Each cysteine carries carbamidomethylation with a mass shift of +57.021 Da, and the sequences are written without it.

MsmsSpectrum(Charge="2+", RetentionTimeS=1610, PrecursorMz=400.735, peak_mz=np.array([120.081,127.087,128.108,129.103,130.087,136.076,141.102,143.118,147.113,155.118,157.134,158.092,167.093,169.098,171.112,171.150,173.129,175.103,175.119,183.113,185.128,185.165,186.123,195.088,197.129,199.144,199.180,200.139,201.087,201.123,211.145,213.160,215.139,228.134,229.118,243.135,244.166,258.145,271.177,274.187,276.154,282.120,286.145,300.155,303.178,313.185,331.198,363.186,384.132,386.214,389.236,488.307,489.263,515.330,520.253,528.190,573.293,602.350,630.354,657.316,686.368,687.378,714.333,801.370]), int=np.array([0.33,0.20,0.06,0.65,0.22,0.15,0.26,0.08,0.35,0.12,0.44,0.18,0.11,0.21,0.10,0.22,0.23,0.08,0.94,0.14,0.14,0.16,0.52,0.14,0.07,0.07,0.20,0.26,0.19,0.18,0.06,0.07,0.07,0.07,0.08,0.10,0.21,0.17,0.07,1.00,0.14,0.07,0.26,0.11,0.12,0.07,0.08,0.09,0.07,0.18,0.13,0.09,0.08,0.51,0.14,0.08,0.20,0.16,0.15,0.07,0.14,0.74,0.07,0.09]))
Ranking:
1. GLDLQVR (confidence 0.70)
Neutral mass: 799.455 Da
Peak identities: 143.118 = a2, 158.092 = y1-NH3, 171.112 = b2, 175.119 = y1, 258.145 = a3, 274.187 = y2, 286.145 = b3, 515.330 = y4, 630.354 = y5

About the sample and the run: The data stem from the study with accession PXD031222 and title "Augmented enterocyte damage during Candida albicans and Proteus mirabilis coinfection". The study covers Candida albicans and Proteus mirabilis HI4320. Sample details: strain: HI4320; medium: KBM cell culture medium; treatment: none (unconditioned medium); time: 5 h. Protease: trypsin. Measurements were performed with Q Exactive HF as the instrument.